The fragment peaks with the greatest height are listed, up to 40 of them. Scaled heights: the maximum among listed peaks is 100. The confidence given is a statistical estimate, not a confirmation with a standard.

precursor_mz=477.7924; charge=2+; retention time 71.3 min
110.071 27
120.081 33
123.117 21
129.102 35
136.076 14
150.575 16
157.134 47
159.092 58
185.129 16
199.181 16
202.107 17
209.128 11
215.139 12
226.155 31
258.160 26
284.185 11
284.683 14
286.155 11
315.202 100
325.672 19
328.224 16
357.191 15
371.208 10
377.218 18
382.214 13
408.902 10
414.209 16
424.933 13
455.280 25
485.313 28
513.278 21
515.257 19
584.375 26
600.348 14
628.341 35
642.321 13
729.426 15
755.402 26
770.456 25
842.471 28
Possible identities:
1. ALWVAVPKA - confident
Elemental formula: C47H75N11O10; Precursor error: +0.4 ppm; Matched intensity: 37%; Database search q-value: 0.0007; Species: Homo sapiens
Assignments:
* 157.13 = a2
* 159.09 = imm. W
* 185.13 = b2
* 315.20 = y3
* 357.19 = internal WVA
* 371.21 = b3
* 377.22 = y7-NH3++
* 485.31 = y5
* 584.38 = y6
* 770.46 = y7

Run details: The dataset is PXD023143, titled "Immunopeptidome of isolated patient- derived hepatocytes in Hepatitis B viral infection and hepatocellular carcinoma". The sample comes from Homo sapiens. The sample: extract: HLA-I bound peptides (immunoprecipitation). Which protease was used? None; the peptides were measured undigested. Spectra from Orbitrap Fusion Lumos, fragmentation method HCD.